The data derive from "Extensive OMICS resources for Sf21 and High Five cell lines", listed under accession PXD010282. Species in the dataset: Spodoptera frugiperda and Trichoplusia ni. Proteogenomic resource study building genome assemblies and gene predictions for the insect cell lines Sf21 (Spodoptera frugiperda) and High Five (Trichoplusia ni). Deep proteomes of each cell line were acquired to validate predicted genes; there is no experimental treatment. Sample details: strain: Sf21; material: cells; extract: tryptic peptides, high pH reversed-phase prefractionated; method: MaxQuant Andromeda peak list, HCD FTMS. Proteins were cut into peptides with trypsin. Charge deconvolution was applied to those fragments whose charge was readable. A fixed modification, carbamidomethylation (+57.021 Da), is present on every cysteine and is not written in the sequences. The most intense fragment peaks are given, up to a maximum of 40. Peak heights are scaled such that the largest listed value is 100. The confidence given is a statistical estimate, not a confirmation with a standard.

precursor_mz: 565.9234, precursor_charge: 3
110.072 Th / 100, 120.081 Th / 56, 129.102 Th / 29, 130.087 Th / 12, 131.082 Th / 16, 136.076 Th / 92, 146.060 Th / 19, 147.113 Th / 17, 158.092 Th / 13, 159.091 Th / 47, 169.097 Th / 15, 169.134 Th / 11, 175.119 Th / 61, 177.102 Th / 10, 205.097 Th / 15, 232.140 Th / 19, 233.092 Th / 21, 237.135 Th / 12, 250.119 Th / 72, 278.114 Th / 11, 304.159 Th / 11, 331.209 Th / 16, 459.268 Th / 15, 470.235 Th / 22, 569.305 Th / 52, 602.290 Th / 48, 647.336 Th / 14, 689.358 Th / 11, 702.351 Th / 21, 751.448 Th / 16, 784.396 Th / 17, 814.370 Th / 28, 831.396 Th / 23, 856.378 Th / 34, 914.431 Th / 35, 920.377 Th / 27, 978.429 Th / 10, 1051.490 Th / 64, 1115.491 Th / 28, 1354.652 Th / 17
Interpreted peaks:
110.072 → imm. H
120.081 → imm. F
136.076 → imm. Y
158.092 → y_1-NH3
175.119 → y_1
177.102 → internal-GF-CO
205.097 → internal-GF
232.140 → y_2
237.135 → internal-VH
250.119 → a_2
278.114 → b_2
331.209 → y_3
459.268 → y_4
702.351 → y_6
814.370 → y_7-NH3
831.396 → y_7
914.431 → y_8-CH4SO
978.429 → y_8
1051.490 → y_9-CH4SO
1115.491 → y_9
1354.652 → y_12-CH4SO
Match: NYGFVHM[Oxidation]ENEQVGR
Assignment confidence: secure, 99%
Competing matches: none
Modifications: oxidation on M7
Molecular formula: C72H106N22O24S
Calculated mass: 1694.7471 Da
Error: +0.7 ppm
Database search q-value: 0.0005
Order taken from the database: N1-Y2, G3-V5, N9-E10